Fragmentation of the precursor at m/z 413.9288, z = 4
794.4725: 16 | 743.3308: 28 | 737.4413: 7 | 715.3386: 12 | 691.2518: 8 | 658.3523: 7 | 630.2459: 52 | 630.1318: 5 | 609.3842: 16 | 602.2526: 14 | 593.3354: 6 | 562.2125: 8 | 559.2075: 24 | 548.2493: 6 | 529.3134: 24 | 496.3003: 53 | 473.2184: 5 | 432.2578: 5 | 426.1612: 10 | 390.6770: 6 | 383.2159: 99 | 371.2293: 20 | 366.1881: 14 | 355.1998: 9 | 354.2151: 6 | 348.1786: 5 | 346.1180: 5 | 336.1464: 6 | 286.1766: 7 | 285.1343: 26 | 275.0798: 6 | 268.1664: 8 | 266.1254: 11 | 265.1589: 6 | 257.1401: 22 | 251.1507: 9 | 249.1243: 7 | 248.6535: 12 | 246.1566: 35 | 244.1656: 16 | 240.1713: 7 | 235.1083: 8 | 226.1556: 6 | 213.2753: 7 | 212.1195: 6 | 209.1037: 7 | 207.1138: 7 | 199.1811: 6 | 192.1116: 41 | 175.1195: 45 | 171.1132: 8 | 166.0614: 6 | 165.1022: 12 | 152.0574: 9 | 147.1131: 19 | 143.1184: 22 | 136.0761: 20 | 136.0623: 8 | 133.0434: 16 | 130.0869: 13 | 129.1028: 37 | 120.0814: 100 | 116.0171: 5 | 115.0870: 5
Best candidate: C[+57.0215]DRFEFEC[+57.0215]HQPK
Chance of being right: 90%
Modifications: carbamidomethylation on C1 and carbamidomethylation on C8; Calculated mass: 1651.6871 Da; Mass error: -0.6 ppm; Matched intensity: 23%; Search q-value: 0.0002; Protein: Sortilin-related receptor (SORL1, Q92673); Protein's organism: Homo sapiens; Observed mass: 1651.686 Da; Order not shown by the fragments: C1-E5, F6-Q10
What each peak is: imm(F) (120.0814), y1-H2O (129.1028), y1-NH3 (130.0869), a1 (133.0434), y1 (147.1131), y2-H2O (226.1556), y2 (244.1656), y3-H2O (354.2151), y3-NH3 (355.1998), y6-H2O²⁺ (390.6770), y7²⁺ (473.2184), b4-NH3 (562.2125), b5-NH3 (691.2518)
Probably co-isolated: HFC[+57.0215]GGALIHAR (3+), giving y1 (175.1195), y2 (246.1566), b2 (285.1343), y3 (383.2159), y4 (496.3003), b5 (559.2075), y5 (609.3842), b6 (630.2459), y7 (737.4413), b7 (743.3308)

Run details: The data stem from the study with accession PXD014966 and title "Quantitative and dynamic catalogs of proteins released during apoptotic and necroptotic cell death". Sampled organism(s): Homo sapiens. Experimental condition: treatment: vehicle (DMSO); time: 7 h; method: label-free. The protease used was trypsin. The fragmentation method was HCD.